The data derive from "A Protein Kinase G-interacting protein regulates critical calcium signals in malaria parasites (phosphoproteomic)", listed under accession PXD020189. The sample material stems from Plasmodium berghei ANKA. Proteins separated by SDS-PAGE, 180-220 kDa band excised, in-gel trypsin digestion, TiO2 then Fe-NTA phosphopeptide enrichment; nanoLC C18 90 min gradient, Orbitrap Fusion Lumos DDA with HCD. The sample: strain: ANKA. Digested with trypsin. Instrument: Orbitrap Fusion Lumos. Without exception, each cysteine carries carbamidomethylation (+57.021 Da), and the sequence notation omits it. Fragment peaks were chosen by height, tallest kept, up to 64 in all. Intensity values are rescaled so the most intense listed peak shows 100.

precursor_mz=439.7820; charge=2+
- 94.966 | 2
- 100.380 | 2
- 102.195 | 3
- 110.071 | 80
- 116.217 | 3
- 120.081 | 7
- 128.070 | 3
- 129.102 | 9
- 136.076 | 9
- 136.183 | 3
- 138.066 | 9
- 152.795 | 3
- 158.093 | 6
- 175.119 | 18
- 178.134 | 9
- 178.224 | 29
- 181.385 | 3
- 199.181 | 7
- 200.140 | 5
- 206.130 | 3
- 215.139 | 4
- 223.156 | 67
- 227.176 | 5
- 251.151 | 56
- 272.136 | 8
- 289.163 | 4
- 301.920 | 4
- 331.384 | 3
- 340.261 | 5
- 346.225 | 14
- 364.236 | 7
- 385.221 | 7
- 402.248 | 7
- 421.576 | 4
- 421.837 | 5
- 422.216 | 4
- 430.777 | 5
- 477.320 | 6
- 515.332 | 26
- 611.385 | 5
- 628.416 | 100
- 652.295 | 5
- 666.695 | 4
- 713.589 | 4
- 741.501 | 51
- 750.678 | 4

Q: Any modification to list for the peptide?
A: No, nothing to report.

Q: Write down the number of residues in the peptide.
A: Residues: 7.

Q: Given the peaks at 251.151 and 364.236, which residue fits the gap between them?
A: gap=113.085; residue=leucine or isoleucine (L/I); residue mass=113.084

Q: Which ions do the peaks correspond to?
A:
628.416,y5
110.071,H immonium
223.156,a2
251.151,b2
741.501,y6
515.332,y4
175.119,y1
346.225,b3-H2O
272.136,y2-NH3
364.236,b3
199.181,int. LI-CO
402.248,y3
385.221,y3-NH3
477.320,b4
158.093,y1-NH3
227.176,int. LI
611.385,y5-NH3
340.261,int. LII
430.777,prec-H2O++
289.163,y2

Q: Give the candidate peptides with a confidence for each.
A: HLIIINR, probability 0.99

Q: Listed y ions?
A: y1, y2, y3, y4, y5 and y6.

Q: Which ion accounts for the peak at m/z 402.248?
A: The signal at m/z 402.248 is annotated y3: the last 3 residues (INR), charge 1+.

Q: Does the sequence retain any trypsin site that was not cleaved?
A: There are none.